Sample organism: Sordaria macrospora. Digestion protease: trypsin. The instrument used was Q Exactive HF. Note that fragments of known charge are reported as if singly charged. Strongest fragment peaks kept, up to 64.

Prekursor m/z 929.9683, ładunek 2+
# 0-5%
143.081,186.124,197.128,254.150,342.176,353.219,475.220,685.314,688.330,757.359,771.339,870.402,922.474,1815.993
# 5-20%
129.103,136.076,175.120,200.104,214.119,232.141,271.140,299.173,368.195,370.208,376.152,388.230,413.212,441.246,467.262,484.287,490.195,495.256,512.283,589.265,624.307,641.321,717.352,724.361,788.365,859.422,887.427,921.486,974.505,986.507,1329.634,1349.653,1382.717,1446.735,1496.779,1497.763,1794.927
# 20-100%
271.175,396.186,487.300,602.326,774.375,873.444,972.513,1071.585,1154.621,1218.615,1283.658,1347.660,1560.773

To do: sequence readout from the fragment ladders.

The precursor sits at m/z 929.9683 with charge 2+, so the neutral mass is 1857.922 Da.

y ions in order from the C-terminus, measured from water plus a proton (19.018):
y1 175.120: +156.102 = R
y2 232.141: +57.021 = G
y? 388.230: +156.089 = a gap consistent with R, or G + V
y? 487.300: +99.070 = V
y? 602.326: +115.026 = D
y? 717.352: +115.026 = D
y? 774.375: +57.023 = G
y? 873.444: +99.069 = V
y? 972.513: +99.069 = V
y? 1071.585: +99.072 = V
y? 1218.615: +147.030 = M(+15.99)
y? 1347.660: +129.045 = E
y? 1446.735: +99.075 = V
y? 1560.773: +114.038 = N
From the end of the y ladder to the whole peptide (MH+): 298.16 = a gap (residues unknown)

For the b series, read from the N-terminus and start from a proton (1.007):
b2 143.081: +142.074 = possibly A + A
b3 200.104: +57.023 = G
b4 299.173: +99.069 = V
b5 413.212: +114.039 = N
b6 512.283: +99.071 = V
b7 641.321: +129.038 = E
b8 788.365: +147.044 = M(+15.99)
b9 887.427: +99.062 = V
b10 986.507: +99.080 = V

Combined: [142.074 Da]GVNVEM(ox)VVVGDDV[156.089 Da]GR. These steps give only the mass of each gap.

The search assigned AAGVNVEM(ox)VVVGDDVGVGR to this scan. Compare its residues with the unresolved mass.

AA accounts for the 142.074 gap (calc. 142.074).
GV accounts for the 156.089 gap (calc. 156.090).
Calculated mass 1857.925 Da; observed 1857.922 Da.

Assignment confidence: confident
Annotation:
y8: 774.375
y10: 972.513
y9: 873.444
y13: 1347.660
y13-CH4SO: 1283.658
y11: 1071.585
y5: 487.300
y12: 1218.615
y6: 602.326
y15: 1560.773
y12-CH4SO: 1154.621
a4: 271.175
b5-NH3: 396.186
y4: 388.230
b3: 200.104
y2: 232.141
b6: 512.283
b5: 413.212
b9: 887.427
b6-NH3: 495.256
y14: 1446.735
y15-CH4SO: 1496.779
b8: 788.365
y7: 717.352
int VN: 214.119
b10: 986.507
int GVN: 271.140
b4: 299.173
y1: 175.120
b7: 641.321
y13-H2O: 1329.634
a6: 484.287
b8-CH4SO: 724.361
b7-NH3: 624.307
int VEM(ox): 376.152
int GVNV: 370.208
int NVEM(ox): 490.195
b2: 143.081
b8-NH3: 771.339
int AGVN: 342.176
int VEM(ox)V: 475.220
b9-NH3: 870.402
int VN-CO: 186.124
y8-NH3: 757.359